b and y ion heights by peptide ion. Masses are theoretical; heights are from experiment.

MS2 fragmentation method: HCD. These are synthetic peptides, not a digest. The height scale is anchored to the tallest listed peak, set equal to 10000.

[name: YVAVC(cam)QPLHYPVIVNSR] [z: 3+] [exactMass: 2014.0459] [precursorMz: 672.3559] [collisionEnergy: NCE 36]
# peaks
175.119 <936> (y1)
262.151 <318> (y2)
263.139 <4668> (b2)
334.176 <1750> (b3)
376.194 <533> (y3)
475.262 <637> (y4)
542.799 <1075> (y9²⁺)
588.346 <844> (y5)
647.867 <1401> (y11²⁺)
687.415 <296> (y6)
784.468 <10000> (y7)
791.912 <838> (y13²⁺)
841.446 <260> (y14²⁺)
876.964 <1388> (y15²⁺)
877.458 <1027> (b15²⁺)
947.531 <4722> (y8)
1068.530 <261> (b9)
1084.590 <3076> (y9)
1197.674 <716> (y10)
1294.727 <4050> (y11)

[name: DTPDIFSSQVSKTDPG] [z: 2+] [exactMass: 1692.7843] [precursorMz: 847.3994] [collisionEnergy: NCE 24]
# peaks
173.092 <10000> (y2)
217.082 <673> (b2)
288.119 <1255> (y3)
314.135 <42> (b3)
389.167 <179> (y4)
429.162 <829> (b4)
517.262 <706> (y5)
542.246 <1470> (b5)
604.294 <1567> (y6)
633.322 <56> (y12²⁺)
653.320 <2905> (b12²⁺)
689.314 <645> (b6)
703.362 <800> (y7)
703.844 <144> (b13²⁺)
739.362 <5566> (y14²⁺)
761.357 <831> (b14²⁺)
776.346 <365> (b7)
789.886 <134> (y15²⁺)
809.883 <224> (b15²⁺)
831.421 <314> (y8)
863.378 <146> (b8)
918.453 <796> (y9)
991.437 <236> (b9)
1005.485 <1650> (y10)
1090.505 <616> (b10)
1152.553 <2380> (y11)
1177.537 <259> (b11)
1265.637 <222> (y12)
1305.632 <1237> (b12)
1380.664 <151> (y13)
1406.680 <554> (b13)
1477.717 <298> (y14)
1521.707 <3469> (b14)

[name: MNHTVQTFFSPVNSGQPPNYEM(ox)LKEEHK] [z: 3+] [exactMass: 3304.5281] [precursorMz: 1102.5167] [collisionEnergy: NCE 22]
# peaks
284.172 <874> (y2)
383.150 <1302> (b3)
484.197 <1220> (b4)
583.266 <1993> (b5)
711.324 <781> (b6)
765.867 <10000> (y12²⁺)
812.372 <623> (b7)
858.406 <486> (y14²⁺)
888.412 <869> (b16²⁺)
958.944 <479> (y16²⁺)
959.440 <1307> (b8)
1057.005 <1213> (y18²⁺)
1059.514 <983> (y8)
1100.521 <1329> (y19²⁺)
1106.509 <1312> (b9)
1174.055 <970> (y20²⁺)
1193.541 <1277> (b10)
1247.589 <1080> (y21²⁺)
1298.113 <1203> (y22²⁺)
1362.142 <1868> (y23²⁺)
1389.662 <529> (b12)
1411.676 <1431> (y24²⁺)
1433.673 <394> (y11)
1462.200 <1416> (y25²⁺)
1511.689 <462> (b26²⁺)
1530.726 <2178> (y12)
1530.730 <2178> (y26²⁺)
1775.817 <2085> (b16)

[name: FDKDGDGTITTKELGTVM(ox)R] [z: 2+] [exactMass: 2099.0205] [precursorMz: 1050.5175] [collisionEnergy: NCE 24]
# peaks
175.119 <414> (y1)
322.154 <198> (y2)
421.223 <201> (y3)
506.225 <1707> (b4)
522.270 <283> (y4)
579.292 <932> (y5)
678.273 <5352> (b6)
692.376 <1157> (y6)
711.885 <584> (y13²⁺)
735.294 <273> (b7)
797.909 <3601> (y15²⁺)
821.419 <1349> (y7)
836.342 <470> (b8)
855.422 <1772> (y16²⁺)
919.470 <10000> (y17²⁺)
949.426 <1488> (b9)
976.983 <481> (y18²⁺)
1151.609 <2373> (y10)
1264.693 <933> (y11)
1279.616 <806> (b12)
1408.659 <489> (b13)
1422.762 <2520> (y13)
1521.743 <334> (b14)
1594.811 <579> (y15)

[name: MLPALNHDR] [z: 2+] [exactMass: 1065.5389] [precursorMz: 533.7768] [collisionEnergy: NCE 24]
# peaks
175.119 <362> (y1)
245.132 <836> (b2)
327.670 <45> (y5²⁺)
411.714 <10000> (y7²⁺)
413.222 <43> (b4)
427.205 <64> (y3)
468.257 <276> (y8²⁺)
526.306 <60> (b5)
541.248 <305> (y4)
654.332 <371> (y5)
725.369 <287> (y6)
822.422 <3015> (y7)
892.435 <86> (b8)
935.506 <68> (y8)

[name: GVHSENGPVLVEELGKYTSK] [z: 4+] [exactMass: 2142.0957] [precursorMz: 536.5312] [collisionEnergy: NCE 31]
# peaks
147.113 <2744> (y1)
157.097 <328> (b2)
234.145 <1080> (y2)
266.157 <232> (y7³⁺)
294.156 <684> (b3)
312.640 <226> (b6²⁺)
335.193 <550> (y3)
341.151 <529> (b7²⁺)
385.208 <378> (y10³⁺)
389.678 <1790> (b8²⁺)
398.732 <678> (y7²⁺)
422.903 <486> (y11³⁺)
439.212 <439> (b9²⁺)
463.253 <781> (y8²⁺)
488.277 <4185> (y13³⁺)
495.754 <229> (b10²⁺)
498.256 <980> (y4)
527.774 <5059> (y9²⁺)
545.288 <360> (b11²⁺)
577.309 <8809> (y10²⁺)
588.312 <892> (y16³⁺)
624.274 <736> (b6)
633.851 <10000> (y11²⁺)
637.327 <386> (b18³⁺)
666.337 <357> (b19³⁺)
681.295 <4836> (b7)
683.372 <5493> (y6)
683.385 <5493> (y12²⁺)
731.911 <1709> (y13²⁺)
796.456 <836> (y7)
877.416 <1221> (b9)
925.481 <1373> (y17²⁺)
925.499 <1373> (y8)
1054.542 <1377> (y9)
1153.610 <457> (y10)

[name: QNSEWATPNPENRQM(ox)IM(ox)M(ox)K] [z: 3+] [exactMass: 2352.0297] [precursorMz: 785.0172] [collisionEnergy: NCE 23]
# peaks
243.109 <1464> (b2)
330.141 <432> (b3)
459.183 <868> (b4)
550.256 <325> (y8²⁺)
645.263 <531> (b5)
663.304 <1252> (y10²⁺)
716.300 <232> (b6)
720.326 <399> (y11²⁺)
768.852 <10000> (y12²⁺)
817.348 <384> (b7)
819.376 <7285> (y13²⁺)
854.894 <8975> (y14²⁺)
947.934 <6455> (y15²⁺)
1012.455 <1236> (y16²⁺)
1055.971 <2786> (y17²⁺)
1112.993 <347> (y18²⁺)

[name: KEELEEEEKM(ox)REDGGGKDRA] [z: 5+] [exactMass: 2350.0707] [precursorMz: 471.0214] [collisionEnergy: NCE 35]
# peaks
246.156 <3749> (y2)
258.145 <2538> (b2)
273.653 <1278> (y5²⁺)
302.164 <1841> (y6²⁺)
330.675 <10000> (y7²⁺)
361.183 <8888> (y3)
387.187 <6301> (b3)
388.188 <2408> (y8²⁺)
403.188 <798> (y11³⁺)
445.886 <1683> (y12³⁺)
488.900 <3307> (y13³⁺)
500.271 <5956> (b4)
526.243 <5293> (b12³⁺)
530.760 <2614> (y10²⁺)
531.914 <4118> (y14³⁺)
546.299 <972> (y5)
572.772 <3273> (b9²⁺)
574.929 <4806> (y15³⁺)
603.321 <947> (y6)
604.278 <3243> (y11²⁺)
617.943 <3529> (y16³⁺)
629.314 <2055> (b5)
655.637 <1617> (y17³⁺)
660.342 <4529> (y7)
668.325 <1779> (y12²⁺)
732.847 <1321> (y13²⁺)
758.357 <745> (b6)
775.369 <905> (y8)

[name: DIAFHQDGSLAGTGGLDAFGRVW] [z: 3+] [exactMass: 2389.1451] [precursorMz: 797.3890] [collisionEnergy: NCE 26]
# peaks
205.097 <6860> (y1)
229.118 <2460> (b2)
304.166 <2961> (y2)
517.288 <5176> (y4)
542.757 <1344> (b10²⁺)
578.275 <1862> (b11²⁺)
606.786 <1411> (b12²⁺)
618.312 <1741> (y12²⁺)
664.357 <6079> (y5)
712.341 <1471> (b6)
714.331 <2581> (b15²⁺)
735.394 <5288> (y6)
850.421 <10000> (y7)
963.505 <1824> (y8)
971.422 <2842> (b9)
1020.526 <3394> (y9)
1044.001 <3423> (b21²⁺)
1077.548 <5391> (y10)
1084.506 <2247> (b10)
1093.535 <8018> (b22²⁺)
1155.543 <3625> (b11)
1212.564 <1588> (b12)
1235.617 <2625> (y12)

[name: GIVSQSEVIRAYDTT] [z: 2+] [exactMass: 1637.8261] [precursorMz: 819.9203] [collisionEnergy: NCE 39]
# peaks
120.066 <1191> (y1)
171.113 <10000> (b2)
221.113 <1417> (y2)
270.181 <2974> (b3)
357.213 <988> (b4)
420.217 <94> (y7²⁺)
570.241 <181> (y5)
701.346 <271> (b7)
726.342 <2761> (y6)
800.415 <894> (b8)
839.426 <2069> (y7)
938.494 <2272> (y8)
1067.537 <1812> (y9)
1069.600 <673> (b10)
1140.637 <231> (b11)
1154.569 <4629> (y10)
1282.627 <1074> (y11)
1303.700 <133> (b12)
1369.659 <3367> (y12)
1418.727 <438> (b13)
1468.728 <469> (y13)